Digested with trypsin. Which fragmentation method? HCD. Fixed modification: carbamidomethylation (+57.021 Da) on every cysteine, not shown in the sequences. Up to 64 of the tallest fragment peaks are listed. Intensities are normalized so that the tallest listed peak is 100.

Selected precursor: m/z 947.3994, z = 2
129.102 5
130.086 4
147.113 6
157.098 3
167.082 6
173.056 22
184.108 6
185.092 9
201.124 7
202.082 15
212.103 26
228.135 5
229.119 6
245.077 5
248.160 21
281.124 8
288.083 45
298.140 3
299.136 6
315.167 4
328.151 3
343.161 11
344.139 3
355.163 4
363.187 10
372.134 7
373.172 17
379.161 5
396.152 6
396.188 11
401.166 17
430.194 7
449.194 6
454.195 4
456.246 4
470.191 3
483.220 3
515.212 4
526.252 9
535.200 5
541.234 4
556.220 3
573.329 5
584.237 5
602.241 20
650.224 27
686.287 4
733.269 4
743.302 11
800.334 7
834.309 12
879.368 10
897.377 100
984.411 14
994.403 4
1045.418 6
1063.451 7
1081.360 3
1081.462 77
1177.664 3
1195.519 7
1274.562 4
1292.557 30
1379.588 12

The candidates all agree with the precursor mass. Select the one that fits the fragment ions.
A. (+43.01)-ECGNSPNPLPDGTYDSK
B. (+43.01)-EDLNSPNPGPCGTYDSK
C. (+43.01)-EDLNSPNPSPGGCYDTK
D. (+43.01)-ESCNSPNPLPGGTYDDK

Result: C, (+43.01)-EDLNSPNPSPGGCYDTK. Matched b and y ions stand at 2 for A, 12 for B, 18 for C and 2 for D.

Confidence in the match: 99%
Fragment ions: 129.10 = y1-H2O | 130.09 = y1-NH3 | 147.11 = y1 | 157.10 = SP-CO internal | 167.08 = SP-H2O internal | 173.06 = b1 | 184.11 = PN-CO internal | 185.09 = SP internal | 201.12 = DL-CO internal | 202.08 = NS internal | 212.10 = PN internal | 228.14 = LN internal | 229.12 = DL internal | 248.16 = y2 | 281.12 = NSP-H2O internal | 288.08 = b2 | 299.14 = NSP internal | 315.17 = LNS internal | 343.16 = DLN internal | 363.19 = y3 | 372.13 = PGGC internal | 373.17 = a3 | 396.19 = SPNP internal | 401.17 = b3 | 430.19 = DLNS internal | 449.19 = y8++ | 515.21 = b4 | 526.25 = y4 | 535.20 = PGGCY internal | 541.23 = y10++ | 556.22 = PSPGGC internal | 584.24 = b5-H2O | 602.24 = b5 | 650.22 = PGGCYD internal | 686.29 = y5 | 743.30 = y6 | 879.37 = y8-H2O | 897.38 = y8 | 984.41 = y9 | 1063.45 = y10-H2O | 1081.46 = y10 | 1292.56 = y12 | 1379.59 = y13